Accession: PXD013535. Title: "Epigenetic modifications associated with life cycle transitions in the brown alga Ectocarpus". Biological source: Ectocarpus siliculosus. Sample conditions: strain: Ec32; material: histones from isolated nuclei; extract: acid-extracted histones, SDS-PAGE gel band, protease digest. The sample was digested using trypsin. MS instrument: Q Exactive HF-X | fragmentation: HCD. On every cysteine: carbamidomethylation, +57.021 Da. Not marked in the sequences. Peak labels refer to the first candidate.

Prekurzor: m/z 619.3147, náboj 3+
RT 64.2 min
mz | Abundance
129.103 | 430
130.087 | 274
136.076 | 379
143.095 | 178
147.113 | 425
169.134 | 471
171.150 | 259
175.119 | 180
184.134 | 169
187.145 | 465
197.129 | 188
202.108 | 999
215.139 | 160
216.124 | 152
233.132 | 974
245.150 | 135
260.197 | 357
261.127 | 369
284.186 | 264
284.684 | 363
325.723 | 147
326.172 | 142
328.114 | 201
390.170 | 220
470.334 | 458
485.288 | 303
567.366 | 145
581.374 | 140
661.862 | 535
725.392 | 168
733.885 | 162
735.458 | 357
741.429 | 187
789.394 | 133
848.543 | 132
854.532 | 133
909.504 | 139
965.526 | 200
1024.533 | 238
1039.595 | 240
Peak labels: 147.113 is y1 +K; 260.197 is y2 +L; 187.145 is y3^2+ +I; 470.334 is y4 +P; 735.458 is y6 +HQ; 848.543 is y7 +I; 661.862 is y11^2+; 733.885 is y13^2+ +GS; 261.127 is b2 +M(+15.99)L; 390.170 is b3 +E; 129.103 is y1-H2O; 130.087 is y1-NH3; 197.129 is b2-CH4SO; 326.172 is b3-CH4SO; 233.132 is a2; 328.114 is internal-PDD
Peptide candidates:
1. M(+15.99)LEGSPDDFIHQPILK, 0.99
PTMs: oxidation on M1 | Elemental formula: C83H130N20O26S | Calculated monoisotopic mass: 1854.9186 Da